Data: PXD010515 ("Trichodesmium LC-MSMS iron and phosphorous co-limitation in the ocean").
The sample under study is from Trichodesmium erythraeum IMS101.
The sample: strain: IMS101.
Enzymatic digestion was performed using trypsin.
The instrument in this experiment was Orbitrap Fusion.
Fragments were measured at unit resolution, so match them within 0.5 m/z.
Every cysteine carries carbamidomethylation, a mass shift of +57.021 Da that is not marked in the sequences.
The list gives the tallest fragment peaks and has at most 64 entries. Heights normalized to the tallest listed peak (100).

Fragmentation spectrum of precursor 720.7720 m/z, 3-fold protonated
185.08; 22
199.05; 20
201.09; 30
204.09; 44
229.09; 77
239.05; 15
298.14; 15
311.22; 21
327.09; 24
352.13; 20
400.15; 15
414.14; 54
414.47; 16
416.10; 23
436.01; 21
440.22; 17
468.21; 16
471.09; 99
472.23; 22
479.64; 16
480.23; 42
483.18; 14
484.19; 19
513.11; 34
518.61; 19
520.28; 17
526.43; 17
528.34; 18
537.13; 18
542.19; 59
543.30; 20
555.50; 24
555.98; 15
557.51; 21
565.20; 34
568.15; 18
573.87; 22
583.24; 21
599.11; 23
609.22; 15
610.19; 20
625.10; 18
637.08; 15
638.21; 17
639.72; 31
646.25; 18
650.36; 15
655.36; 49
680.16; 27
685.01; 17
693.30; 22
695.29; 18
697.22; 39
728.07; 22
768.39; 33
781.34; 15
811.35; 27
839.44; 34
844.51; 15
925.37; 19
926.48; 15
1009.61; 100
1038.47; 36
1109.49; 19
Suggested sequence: VEISPITANLLGLALIAGPIGK
Posterior probability: 99%
PTMs: none; Elemental formula: C100H174N24O28; Monoisotopic mass: 2159.2929 Da; Intensity explained: 44%; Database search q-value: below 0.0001; From protein: NAD(P)H dehydrogenase, subunit NdhF3 family (Tery_3853, Q10XX9); Neutral mass: 2159.294 Da
Annotation:
mz,ion
201.09,a2
204.09,y2
229.09,b2
414.14,y4
471.09,y5
472.23,y5+i
542.19,y6
543.30,y6+i
655.36,y7
697.22,b14^2
768.39,y8
811.35,b8
839.44,y9
925.37,b9
1009.61,y11
1038.47,b10